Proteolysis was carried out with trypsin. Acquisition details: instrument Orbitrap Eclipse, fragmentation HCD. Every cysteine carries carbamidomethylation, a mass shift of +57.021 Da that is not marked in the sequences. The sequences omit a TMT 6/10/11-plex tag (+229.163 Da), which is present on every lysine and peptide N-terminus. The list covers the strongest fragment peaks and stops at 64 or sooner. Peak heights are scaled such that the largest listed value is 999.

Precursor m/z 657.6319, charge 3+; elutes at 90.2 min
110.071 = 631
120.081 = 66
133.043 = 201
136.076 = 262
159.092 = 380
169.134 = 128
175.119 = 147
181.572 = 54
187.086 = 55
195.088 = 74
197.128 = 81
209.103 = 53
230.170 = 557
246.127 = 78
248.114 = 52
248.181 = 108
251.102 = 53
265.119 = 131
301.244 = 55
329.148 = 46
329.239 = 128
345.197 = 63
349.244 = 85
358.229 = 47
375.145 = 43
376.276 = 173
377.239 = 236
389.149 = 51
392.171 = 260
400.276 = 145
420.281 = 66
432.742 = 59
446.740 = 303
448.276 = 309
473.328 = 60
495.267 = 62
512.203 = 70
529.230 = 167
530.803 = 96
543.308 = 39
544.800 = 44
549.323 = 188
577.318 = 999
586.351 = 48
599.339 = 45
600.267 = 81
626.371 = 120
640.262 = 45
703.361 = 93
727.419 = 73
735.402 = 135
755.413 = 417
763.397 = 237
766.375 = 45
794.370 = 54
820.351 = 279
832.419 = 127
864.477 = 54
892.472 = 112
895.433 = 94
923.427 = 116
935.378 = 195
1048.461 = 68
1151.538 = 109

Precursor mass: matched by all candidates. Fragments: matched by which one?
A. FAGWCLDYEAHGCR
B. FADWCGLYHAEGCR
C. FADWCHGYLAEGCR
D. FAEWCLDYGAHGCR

D fits best. The b and y ion matches total 7 for A, 4 for B, 4 for C and 15 for D.

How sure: 99%
Annotated peaks: [(110.071, "H immonium"), (120.081, "F immonium"), (133.043, "C(cam) immonium"), (136.076, "Y immonium"), (159.092, "W immonium"), (175.119, "y(1)"), (195.088, "int(HG)"), (209.103, "int(AH)"), (230.170, "intact tag"), (265.119, "y(4)++"), (329.148, "y(6)++"), (349.244, "a(1)"), (375.145, "y(3)-NH3"), (377.239, "b(1)"), (389.149, "int(CLD)"), (392.171, "y(3)"), (420.281, "a(2)"), (448.276, "b(2)"), (512.203, "y(4)-NH3"), (529.230, "y(4)"), (549.323, "a(3)"), (577.318, "b(3)"), (600.267, "y(5)"), (640.262, "y(6)-NH3"), (735.402, "a(4)"), (763.397, "b(4)"), (820.351, "y(7)"), (895.433, "a(5)"), (923.427, "b(5)"), (935.378, "y(8)"), (1048.461, "y(9)"), (1151.538, "b(7)")]